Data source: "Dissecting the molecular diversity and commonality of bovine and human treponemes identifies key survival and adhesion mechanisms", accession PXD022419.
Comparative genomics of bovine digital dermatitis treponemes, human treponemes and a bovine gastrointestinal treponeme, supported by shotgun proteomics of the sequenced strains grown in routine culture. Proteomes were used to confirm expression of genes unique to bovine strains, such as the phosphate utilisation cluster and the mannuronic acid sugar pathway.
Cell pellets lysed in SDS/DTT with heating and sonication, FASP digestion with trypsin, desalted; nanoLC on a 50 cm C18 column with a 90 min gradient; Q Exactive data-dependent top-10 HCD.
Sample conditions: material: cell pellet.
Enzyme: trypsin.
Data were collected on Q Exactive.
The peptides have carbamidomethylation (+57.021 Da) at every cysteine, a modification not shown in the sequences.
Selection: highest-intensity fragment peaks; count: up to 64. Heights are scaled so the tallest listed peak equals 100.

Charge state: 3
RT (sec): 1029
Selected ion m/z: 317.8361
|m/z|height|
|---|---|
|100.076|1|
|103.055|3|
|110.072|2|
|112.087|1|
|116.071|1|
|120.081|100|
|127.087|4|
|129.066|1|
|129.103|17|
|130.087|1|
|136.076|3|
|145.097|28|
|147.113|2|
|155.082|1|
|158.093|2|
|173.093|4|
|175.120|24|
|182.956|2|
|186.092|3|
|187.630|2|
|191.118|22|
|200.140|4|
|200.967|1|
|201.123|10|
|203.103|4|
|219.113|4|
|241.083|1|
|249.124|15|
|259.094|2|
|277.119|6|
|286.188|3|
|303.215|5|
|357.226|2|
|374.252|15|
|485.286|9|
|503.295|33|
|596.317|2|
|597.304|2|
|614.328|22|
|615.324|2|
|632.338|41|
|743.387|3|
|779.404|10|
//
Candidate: TAFEEAKR
Confidence in the match: 99%
Mods: none
Molecular formula: C41H66N12O14
Share of listed intensity explained: 85%
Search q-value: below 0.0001
From protein: Flagellar assembly protein FliH (HMPREF9195_02250, A0AA87TE16)
Precursor neutral mass: 950.486 Da
Peak assignments: imm. R-NH3 = 112.09, imm. F = 120.08, a2 = 145.10, b2-H2O = 155.08, y1-NH3 = 158.09, b2 = 173.09, y1 = 175.12, y3 2+ = 187.63, int AF-CO = 191.12, int AK = 200.14, int AF = 219.11, int EE-H2O = 241.08, int FE-CO = 249.12, int EE = 259.09, int FE = 277.12, y2-NH3 = 286.19, y2 = 303.22, y3-NH3 = 357.23, y3 = 374.25, y4-H2O = 485.29, y4 = 503.30, y5-H2O = 614.33, y5 = 632.34, y6 = 779.40